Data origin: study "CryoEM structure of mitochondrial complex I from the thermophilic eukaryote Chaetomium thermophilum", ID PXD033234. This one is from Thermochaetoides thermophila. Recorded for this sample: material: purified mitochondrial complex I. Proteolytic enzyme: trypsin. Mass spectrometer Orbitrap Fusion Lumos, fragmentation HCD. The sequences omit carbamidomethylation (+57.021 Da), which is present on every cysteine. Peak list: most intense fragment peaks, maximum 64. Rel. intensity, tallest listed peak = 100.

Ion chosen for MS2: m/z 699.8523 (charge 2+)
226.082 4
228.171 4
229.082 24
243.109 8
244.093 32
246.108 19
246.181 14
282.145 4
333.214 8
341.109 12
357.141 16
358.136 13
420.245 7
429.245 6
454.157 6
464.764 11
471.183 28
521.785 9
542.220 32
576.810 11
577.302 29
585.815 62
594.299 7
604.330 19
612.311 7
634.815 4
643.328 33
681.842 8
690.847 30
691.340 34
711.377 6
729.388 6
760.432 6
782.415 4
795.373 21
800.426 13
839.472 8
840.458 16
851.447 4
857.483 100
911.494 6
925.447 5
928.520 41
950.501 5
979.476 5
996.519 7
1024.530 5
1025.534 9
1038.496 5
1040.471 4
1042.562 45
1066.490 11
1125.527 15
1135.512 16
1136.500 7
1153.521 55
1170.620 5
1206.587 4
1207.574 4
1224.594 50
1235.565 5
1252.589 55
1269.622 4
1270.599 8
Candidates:
1. [+42.0106]-ADQNAPRPSSSVK (prob. 99%)
Modifications: acetylation on the N-terminus
Molecular formula: C57H95N19O22
Calculated monoisotopic mass: 1397.6899 Da
Precursor error: +0.1 ppm
Bond coverage: 11 of 12
Interpreted peaks: y_2-18 at 228.171; b_2 at 229.082; int QN at 243.109; int DQ at 244.093; y_2 at 246.181; y_3 at 333.214; b_3 at 357.141; int DQN at 358.136; y_4 at 420.245; y_8(2+) at 429.245; b_4-17 at 454.157; y_9(2+) at 464.764; b_4 at 471.183; y_10(2+) at 521.785; b_5 at 542.220; y_11-18(2+) at 576.810; y_11-17(2+) at 577.302; y_11(2+) at 585.815; y_6 at 604.330; int PRPSSS at 612.311; y_12-17(2+) at 634.815; y_12(2+) at 643.328; p-18(2+) at 690.847; p-17(2+) at 691.340; y_7 at 760.432; b_7 at 795.373; y_8-18 at 839.472; y_8-17 at 840.458; y_8 at 857.483; y_9-17 at 911.494; y_9 at 928.520; y_10-17 at 1025.534; a_10 at 1038.496; y_10 at 1042.562; b_10 at 1066.490; a_11 at 1125.527; b_11-18 at 1135.512; b_11-17 at 1136.500; b_11 at 1153.521; y_11 at 1170.620; a_12 at 1224.594; b_12-17 at 1235.565; b_12 at 1252.589